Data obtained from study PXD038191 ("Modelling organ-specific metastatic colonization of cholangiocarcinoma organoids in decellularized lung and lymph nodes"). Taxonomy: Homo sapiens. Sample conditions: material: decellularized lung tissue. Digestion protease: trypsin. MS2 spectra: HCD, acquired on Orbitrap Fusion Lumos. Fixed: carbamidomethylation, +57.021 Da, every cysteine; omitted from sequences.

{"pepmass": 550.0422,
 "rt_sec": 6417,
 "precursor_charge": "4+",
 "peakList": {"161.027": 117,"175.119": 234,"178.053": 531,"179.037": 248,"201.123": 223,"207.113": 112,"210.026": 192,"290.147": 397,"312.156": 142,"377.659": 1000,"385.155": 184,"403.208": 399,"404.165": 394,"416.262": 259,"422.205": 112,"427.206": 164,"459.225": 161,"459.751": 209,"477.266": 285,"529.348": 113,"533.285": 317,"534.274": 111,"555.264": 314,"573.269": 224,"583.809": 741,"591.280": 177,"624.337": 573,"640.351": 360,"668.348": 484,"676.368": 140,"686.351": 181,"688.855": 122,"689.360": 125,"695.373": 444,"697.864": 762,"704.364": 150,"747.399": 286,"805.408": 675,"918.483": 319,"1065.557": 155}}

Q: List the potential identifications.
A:
1. LGSFEGLVN[Deamidated]LTFIHLQHN[Deamidated]R 0.99

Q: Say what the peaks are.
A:
- y1, 175.119
- y2, 290.147
- y6^2, 403.208
- y3, 427.206
- y7^2, 459.751
- y8^2, 533.285
- y4, 555.264
- b6-H2O, 573.269
- y9^2, 583.809
- b6, 591.280
- y10^2, 640.351
- y5, 668.348
- a7, 676.368
- b7-H2O, 686.351
- y11-H2O^2, 688.855
- y11-H2O^2+i, 689.360
- y11^2, 697.864
- b7, 704.364
- y12^2, 747.399
- y6, 805.408
- y8, 1065.557

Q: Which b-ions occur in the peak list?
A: b6 and b7.